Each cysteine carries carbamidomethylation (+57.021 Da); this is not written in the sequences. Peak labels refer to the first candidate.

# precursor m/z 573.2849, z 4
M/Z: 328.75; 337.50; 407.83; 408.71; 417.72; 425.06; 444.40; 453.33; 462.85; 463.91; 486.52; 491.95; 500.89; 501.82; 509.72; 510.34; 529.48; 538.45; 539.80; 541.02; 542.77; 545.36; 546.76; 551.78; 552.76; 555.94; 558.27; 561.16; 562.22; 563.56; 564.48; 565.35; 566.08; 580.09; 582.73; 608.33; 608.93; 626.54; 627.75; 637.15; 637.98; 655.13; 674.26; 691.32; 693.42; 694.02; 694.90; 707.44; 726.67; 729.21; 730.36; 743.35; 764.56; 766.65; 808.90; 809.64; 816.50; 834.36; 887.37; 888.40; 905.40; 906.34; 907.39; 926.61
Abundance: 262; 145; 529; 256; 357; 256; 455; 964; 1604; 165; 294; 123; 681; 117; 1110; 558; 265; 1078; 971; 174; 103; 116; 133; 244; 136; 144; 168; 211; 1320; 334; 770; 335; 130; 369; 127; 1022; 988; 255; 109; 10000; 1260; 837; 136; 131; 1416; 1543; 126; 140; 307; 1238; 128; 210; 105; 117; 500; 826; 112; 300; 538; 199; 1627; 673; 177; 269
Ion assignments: 608.33 y10++ | 637.15 y11++ | 693.42 y12++ | 462.85 y12+++ | 729.21 y13++ | 808.90 y14++ | 539.80 y14+++ | 444.40 b5 | 834.36 b8 | 905.40 b9 | 453.33 b9++ | 509.72 b10++ | 538.45 b11++ | 887.37 b9-H2O | 888.40 b9-H2O isotope | 906.34 b9 isotope
Top candidate: IGTGDTECALGGETVLFRHEK (0.99)
Formula: C97H156N28O34S
Explained intensity: 59%
Cleavages seen: 6 of 20
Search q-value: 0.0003
Precursor neutral mass: 2289.110 Da
Order taken from the database: I1-D5, T6-E7, G12-K21

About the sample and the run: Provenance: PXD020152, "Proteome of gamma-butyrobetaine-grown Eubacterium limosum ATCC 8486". Sample from Eubacterium limosum. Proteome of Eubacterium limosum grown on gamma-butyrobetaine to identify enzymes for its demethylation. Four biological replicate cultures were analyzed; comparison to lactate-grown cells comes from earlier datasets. Experimental condition: strain: ATCC 8486; genome: CP019962.1; material: cells; treatment: gamma-butyrobetaine as growth substrate; dose: 50 mM; medium: defined anaerobic low salt medium. Digested with trypsin. Acquisition was done on Orbitrap Fusion. Fragment masses are of low resolution, good to about 0.5 m/z.